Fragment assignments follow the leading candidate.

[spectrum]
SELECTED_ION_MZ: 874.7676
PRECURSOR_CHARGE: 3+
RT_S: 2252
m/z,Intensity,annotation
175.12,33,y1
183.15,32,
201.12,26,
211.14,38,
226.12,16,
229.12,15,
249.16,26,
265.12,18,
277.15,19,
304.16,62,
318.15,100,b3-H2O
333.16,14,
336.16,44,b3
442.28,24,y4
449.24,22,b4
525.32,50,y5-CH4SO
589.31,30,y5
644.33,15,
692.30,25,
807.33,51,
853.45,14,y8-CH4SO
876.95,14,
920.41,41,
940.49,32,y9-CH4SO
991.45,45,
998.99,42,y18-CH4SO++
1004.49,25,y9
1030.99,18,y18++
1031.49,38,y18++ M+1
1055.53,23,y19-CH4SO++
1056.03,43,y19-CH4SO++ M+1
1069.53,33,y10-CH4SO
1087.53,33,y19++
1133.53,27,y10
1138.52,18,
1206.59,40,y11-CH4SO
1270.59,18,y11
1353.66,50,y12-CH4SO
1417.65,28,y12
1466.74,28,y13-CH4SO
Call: ATYLIDETGKIFHESVNDM[Oxidation]PLGR
Probability correct: 90%
PTMs: oxidation on M19 | Chemical formula: C115H180N30O38S | Mass error: +0.5 ppm | Intensity explained: 63% | Backbone bonds with an ion: 10 of 22 | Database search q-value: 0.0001 | Protein: Thioredoxin peroxidase (Fjoh_2117, A5FI28) | Protein's organism: Flavobacterium johnsoniae | Order not shown by the fragments: A1-Y3, D6-I11, S15-D18, P20-G22

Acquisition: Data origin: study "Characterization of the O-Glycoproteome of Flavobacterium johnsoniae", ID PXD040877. Species of origin: Flavobacterium johnsoniae UW101. The sample: strain: UW101; extract: SDS-PAGE gel bands, trypsin digest. Digestion was done with trypsin. The instrument in this experiment was Orbitrap Fusion Lumos.